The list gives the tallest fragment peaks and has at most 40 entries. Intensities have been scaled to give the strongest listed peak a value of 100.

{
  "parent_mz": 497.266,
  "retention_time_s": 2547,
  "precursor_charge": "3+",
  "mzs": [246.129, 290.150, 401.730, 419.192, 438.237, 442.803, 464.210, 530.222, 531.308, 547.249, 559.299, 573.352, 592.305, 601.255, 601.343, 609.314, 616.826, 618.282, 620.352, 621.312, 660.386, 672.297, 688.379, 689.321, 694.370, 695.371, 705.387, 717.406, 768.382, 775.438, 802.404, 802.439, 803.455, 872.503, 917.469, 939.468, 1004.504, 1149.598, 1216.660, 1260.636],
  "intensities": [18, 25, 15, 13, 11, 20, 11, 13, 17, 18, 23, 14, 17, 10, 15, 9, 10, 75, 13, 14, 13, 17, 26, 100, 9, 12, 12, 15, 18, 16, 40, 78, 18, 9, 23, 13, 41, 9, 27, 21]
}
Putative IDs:
1. C(pam)VVLSDPLKDSSR: secure
Modified residues: propionamide on C1 | Elemental formula: C62H108N18O22S | Theoretical neutral mass: 1488.7606 Da | Bonds covered: 8 of 12 | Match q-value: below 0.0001 | From protein: Trafficking protein particle complex subunit 10 (TRAPPC10, P48553) | Organism: Homo sapiens | Observed mass: 1488.776 Da | Order taken from the database: C1-V2, D10-R13
Explained peaks: 464.21 y4 | 592.31 y5 | 705.39 y6 | 802.44 y7 | 401.73 y7++ | 917.47 y8 | 1004.50 y9 | 559.30 y10++ | 1216.66 y11 | 246.13 a2

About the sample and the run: Organism of origin: Homo sapiens. The sample: material: cerebral cortex; clinical group: chronic traumatic encephalopathy; extract: sarkosyl-insoluble fraction. Proteins were subjected to digestion with trypsin. Run on timsTOF Pro.